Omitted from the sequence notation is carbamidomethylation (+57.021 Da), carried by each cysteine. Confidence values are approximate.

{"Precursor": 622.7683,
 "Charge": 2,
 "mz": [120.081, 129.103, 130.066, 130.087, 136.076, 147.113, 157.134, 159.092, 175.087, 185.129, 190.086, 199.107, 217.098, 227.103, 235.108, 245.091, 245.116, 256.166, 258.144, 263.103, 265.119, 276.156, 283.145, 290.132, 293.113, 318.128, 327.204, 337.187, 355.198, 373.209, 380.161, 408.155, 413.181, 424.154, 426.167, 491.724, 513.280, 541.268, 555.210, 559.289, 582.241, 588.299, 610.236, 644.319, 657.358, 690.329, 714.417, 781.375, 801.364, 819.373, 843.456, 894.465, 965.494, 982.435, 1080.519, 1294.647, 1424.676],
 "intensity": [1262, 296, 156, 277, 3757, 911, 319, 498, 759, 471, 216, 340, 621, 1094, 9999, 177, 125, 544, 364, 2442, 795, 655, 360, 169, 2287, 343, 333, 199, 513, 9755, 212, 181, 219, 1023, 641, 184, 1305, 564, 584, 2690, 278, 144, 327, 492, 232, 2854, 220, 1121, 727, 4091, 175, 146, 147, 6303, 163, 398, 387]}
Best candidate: DFYEMWPEK (0.99)
Formula: C59H77N11O17S
Theoretical neutral mass: 1243.5220 Da
Precursor mass error: +0.1 ppm
Explained intensity: 85%
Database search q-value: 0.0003
Measured neutral mass: 1243.522 Da
Matched peaks: 120.08 -> immonium F | 129.10 -> y1-H2O | 130.09 -> y1-NH3 | 136.08 -> immonium Y | 147.11 -> y1 | 159.09 -> immonium W | 199.11 -> int PE-CO | 227.10 -> int PE | 235.11 -> a2 | 245.09 -> b2-H2O | 258.14 -> y2-H2O | 263.10 -> b2 | 265.12 -> int YE-CO | 276.16 -> y2 | 290.13 -> int MW-CO | 293.11 -> int YE | 318.13 -> int MW | 355.20 -> y3-H2O | 373.21 -> y3 | 408.16 -> b3-H2O | 413.18 -> int WPE | 424.15 -> int YEM | 426.17 -> b3 | 491.72 -> y7^2 | 555.21 -> b4 | 559.29 -> y4 | 610.24 -> int YEMW | 690.33 -> y5 | 801.36 -> y6-H2O | 819.37 -> y6 | 982.44 -> y7

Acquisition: Species in the dataset: Spodoptera frugiperda and Trichoplusia ni. Sample details: strain: High Five; material: cells; extract: tryptic peptides, high pH reversed-phase prefractionated; method: MaxQuant Andromeda peak list, HCD FTMS. The proteins were cleaved with trypsin. The software merged each recognised isotope cluster into one peak at charge 1.